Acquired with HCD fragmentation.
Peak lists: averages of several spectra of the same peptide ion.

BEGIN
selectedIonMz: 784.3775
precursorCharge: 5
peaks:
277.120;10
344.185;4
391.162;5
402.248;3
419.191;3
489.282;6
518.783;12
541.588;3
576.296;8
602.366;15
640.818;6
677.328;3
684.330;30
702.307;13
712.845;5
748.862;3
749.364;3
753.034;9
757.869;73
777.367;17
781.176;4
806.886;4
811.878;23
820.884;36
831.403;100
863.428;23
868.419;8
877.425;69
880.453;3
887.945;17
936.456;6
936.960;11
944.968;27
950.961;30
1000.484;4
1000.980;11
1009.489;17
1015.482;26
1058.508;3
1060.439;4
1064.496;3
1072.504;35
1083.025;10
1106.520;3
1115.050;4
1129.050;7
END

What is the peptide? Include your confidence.
MMRPGEPPTREAAESLFENLFFSEDRYDLSAVGR, 99%

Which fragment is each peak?
402.248 y4+
489.282 y5+
602.366 y6+
880.453 y8+
518.783 y9++
576.296 y10++
640.818 y11++
684.330 y12++
757.869 y13++
831.403 y14++
887.945 y15++
944.968 y16++
1009.489 y17++
1083.025 y18++
419.191 b3+
702.307 b6+
677.328 b12++
712.845 b13++
777.367 b14++
820.884 b15++
877.425 b16++
950.961 b17++
1015.482 b18++
1072.504 b19++
1129.050 b20++
753.034 b20+++
863.428 y8-NH3+
748.862 y13-H2O++
936.456 y16-NH3++
1000.484 y17-H2O++
1000.980 y17-NH3++
811.878 b15-H2O++
868.419 b16-H2O++
277.120 int(FE)
391.162 int(FEN)
749.364 y13-H2O++ isotope
936.960 y16-NH3++ isotope